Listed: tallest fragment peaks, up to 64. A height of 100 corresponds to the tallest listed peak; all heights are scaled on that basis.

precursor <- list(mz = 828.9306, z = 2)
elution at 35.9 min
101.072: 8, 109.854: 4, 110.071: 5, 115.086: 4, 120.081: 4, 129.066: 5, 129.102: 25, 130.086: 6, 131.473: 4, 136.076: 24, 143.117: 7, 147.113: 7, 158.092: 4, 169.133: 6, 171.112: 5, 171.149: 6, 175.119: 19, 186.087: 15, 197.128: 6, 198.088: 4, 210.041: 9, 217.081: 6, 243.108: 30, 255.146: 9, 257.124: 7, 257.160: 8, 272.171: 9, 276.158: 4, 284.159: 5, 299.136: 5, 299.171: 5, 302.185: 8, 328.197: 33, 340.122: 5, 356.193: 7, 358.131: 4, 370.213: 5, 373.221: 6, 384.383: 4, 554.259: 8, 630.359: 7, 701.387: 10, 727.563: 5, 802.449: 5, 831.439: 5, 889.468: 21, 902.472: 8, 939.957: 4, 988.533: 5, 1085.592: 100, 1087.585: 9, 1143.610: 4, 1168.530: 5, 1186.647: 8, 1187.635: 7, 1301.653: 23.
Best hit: AGGGIDTPVSTAGTVTPR
Match probability: 0.99
Error: -0.7 ppm | Share of listed intensity explained: 65% | Bond coverage: 14 of 17 | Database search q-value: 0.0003 | Residues the ladder does not order: A1-G2, G13-V15
Annotation: y1 +R (175.119), y2 +P (272.171), y3 +T (373.221), y6 +GTV (630.359), y7 +A (701.387), y8 +T (802.449), y9 +S (889.468), y10 +V (988.533), y11 +P (1085.592), y12 +T (1186.647), y13 +D (1301.653), b2 +AG (129.066), b3 +G (186.087), b4 +G (243.108), b5 +I (356.193), y2-NH3 (255.146), b7-H2O (554.259), a2 (101.072), a3 (158.092), a5 (328.197), int. GI-CO (143.117), int. PV-CO (169.133), int. GI (171.112), int. PV (197.128), int. DT (217.081), int. PVS (284.159)

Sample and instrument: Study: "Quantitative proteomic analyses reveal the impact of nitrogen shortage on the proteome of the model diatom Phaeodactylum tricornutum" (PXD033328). Sample organism: Phaeodactylum tricornutum. Sample details: strain: Pt1 CCMP2561; material: cells; time: 7 days. Protease: trypsin. Run on Q Exactive HF, fragmented with HCD.